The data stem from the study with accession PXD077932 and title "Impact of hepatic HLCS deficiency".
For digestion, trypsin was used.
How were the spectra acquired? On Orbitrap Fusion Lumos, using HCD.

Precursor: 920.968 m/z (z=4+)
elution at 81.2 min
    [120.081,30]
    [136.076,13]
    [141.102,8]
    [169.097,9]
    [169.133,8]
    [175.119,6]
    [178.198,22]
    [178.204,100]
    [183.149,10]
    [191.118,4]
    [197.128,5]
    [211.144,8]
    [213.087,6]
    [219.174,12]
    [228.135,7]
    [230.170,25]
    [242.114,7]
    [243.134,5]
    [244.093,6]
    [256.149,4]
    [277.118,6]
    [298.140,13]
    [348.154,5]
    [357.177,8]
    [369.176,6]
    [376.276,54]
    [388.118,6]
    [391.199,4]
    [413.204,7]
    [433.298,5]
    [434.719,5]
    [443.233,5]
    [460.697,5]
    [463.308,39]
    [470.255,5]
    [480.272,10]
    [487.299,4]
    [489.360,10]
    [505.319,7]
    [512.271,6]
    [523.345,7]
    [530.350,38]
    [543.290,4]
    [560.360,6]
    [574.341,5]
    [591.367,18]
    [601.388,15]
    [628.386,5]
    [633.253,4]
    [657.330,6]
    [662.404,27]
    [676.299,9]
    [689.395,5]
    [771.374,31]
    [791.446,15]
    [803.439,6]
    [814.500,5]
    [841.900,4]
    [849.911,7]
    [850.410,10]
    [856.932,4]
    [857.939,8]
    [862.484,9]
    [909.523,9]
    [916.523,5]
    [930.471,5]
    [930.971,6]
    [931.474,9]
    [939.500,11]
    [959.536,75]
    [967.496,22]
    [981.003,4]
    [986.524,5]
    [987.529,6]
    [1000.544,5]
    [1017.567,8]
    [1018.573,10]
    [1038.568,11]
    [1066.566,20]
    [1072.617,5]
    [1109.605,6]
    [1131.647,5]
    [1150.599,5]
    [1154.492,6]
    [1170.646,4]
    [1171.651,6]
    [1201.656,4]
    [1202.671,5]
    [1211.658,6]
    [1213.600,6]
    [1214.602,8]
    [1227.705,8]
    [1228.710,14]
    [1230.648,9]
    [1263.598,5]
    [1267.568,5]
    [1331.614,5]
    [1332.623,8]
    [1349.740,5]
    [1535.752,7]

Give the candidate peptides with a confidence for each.
SAIRDNNPVVM[+15.9949]LENELMYGVAFELPAEAQSK[+229.1629]
Estimated probability: 0.98

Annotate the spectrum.
376.276 y1 +K[+229.1629] | 463.308 y2 +S | 591.367 y3 +Q | 662.404 y4 +A | 791.446 y5 +E | 862.484 y6 +A | 959.536 y7 +P | 480.272 y7++ | 1072.617 y8 +L | 1201.656 y9 +E | 543.290 b5 | 657.330 b6 +N | 771.374 b7 +N | 434.719 b8++ +P | 967.496 b9 +V | 1066.566 b10 +V | 1213.600 b11 +M[+15.9949] | 849.911 b15++ | 574.341 y3-NH3 | 850.410 b8-H2O | 939.500 a9 | 1038.568 a10 | 228.135 int(GVA) | 298.140 int(PAE) | 348.154 int(AFE) | 357.177 int(LEN) | 369.176 int(PAEA) | 391.199 int(YGVA) | 443.233 int(PVVM[+15.9949]) | 120.081 imm F | 136.076 imm Y | 230.170 cleaved tag | 1214.602 b11 M+1

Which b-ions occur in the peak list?
b5, b6, b7, b8, b9, b10, b11 and b15.

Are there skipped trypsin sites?
1, on the C-terminal side of R4.

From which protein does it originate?
Pyruvate dehydrogenase E1 component subunit beta, mitochondrial (Pdhb, Q9D051), residues 189 to 219.

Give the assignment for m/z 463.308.
The identity of the m/z 463.308 peak is y2: the last 2 residues (SK), charge 1+.